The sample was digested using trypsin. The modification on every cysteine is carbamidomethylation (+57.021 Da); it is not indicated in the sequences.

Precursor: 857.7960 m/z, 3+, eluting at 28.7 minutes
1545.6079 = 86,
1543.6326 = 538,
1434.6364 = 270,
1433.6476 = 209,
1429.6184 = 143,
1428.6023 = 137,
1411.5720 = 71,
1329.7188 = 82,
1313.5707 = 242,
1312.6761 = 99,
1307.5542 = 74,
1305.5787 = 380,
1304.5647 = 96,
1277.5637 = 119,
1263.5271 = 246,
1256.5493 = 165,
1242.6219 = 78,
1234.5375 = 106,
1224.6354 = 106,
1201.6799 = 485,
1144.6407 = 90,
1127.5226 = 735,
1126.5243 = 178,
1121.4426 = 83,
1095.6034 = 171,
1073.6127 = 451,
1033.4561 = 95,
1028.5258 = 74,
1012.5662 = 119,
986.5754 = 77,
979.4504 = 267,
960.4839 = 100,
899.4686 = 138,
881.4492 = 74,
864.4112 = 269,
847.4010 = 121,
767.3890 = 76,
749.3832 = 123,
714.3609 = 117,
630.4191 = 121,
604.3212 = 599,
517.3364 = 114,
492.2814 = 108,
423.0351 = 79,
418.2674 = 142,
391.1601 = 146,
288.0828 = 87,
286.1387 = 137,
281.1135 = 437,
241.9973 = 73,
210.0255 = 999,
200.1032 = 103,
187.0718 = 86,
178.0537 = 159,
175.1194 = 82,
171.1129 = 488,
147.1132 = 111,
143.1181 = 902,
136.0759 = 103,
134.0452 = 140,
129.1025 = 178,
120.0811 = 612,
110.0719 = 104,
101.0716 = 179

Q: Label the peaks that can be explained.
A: y1 +K 147.1132 | y4 +TGI 418.2674 | y5 +V 517.3364 | y6 +L 630.4191 | y9 +DQI 986.5754 | y10 +S 1073.6127 | y11 +A 1144.6407 | y12 +G 1201.6799 | y13 +Q 1329.7188 | b6 604.3212 | b9 +PPT 899.4686 | b10 +L 1012.5662 | b14++ 714.3609 | y1-H2O 129.1025 | b9-H2O 881.4492 | b11-H2O 1095.6034 | b12-H2O 1224.6354 | Q immonium 101.0716 | H immonium 110.0719

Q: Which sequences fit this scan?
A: NPIHAAPPTLTEQGASDQILVTGIK [99%]

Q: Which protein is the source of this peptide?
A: ATP synthase subunit beta (ACA1_367940, L8GXZ0), residues 179 to 203.

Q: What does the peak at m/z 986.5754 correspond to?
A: m/z 986.5754 represents y9, namely the last 9 residues (DQILVTGIK), charge 1+.

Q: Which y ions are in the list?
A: y1, y4, y5, y6, y9, y10, y11, y12 and y13.

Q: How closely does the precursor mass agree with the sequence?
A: Error in ppm: -1.6 (calculated m/z 857.7974).